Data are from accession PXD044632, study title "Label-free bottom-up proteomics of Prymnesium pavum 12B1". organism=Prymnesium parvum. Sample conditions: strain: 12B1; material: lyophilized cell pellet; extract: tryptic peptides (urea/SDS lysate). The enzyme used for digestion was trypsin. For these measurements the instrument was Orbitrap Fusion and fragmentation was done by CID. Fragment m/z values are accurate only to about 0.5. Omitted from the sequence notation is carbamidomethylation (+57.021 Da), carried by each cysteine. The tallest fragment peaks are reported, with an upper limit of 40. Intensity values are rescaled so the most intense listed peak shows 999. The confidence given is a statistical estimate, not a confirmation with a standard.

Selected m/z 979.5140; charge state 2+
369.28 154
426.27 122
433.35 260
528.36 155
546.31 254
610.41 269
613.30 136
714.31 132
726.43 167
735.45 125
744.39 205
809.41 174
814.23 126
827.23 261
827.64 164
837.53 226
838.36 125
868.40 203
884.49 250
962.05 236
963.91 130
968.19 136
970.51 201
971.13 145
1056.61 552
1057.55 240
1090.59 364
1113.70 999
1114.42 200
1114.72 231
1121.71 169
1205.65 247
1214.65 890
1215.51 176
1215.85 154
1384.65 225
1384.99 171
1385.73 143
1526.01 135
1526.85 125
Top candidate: LSMELGLTGPQVDALSAQK
Confidence: 90%
Also possible: none
Mods: none
Calculated monoisotopic mass: 1957.0190 Da
Backbone bonds with an ion: 7 of 18
From protein: BZIP domain-containing protein (AB1Y20_007769, A0AB34IST7)
Protein positions: 407-425
Species: Prymnesium parvum
Residues whose order the peaks leave open: L1-M3, E4-L5, G6-L7, P10-A14, S16-K19
What each peak is: y4 433.35, y5 +L 546.31, y10 1056.61, y11 +G 1113.70, y12 +T 1214.65, y14 +GL 1384.65, y16++ +EL 814.23, b7 744.39, b15 1526.01, y5-H2O 528.36, y7-H2O 714.31, b6-H2O 613.30, b7-H2O 726.43, b8-H2O 827.64, b9-H2O 884.49, parent-H2O++ 970.51, y10 iso1 1057.55, y12 iso1 1215.51, b15 iso1 1526.85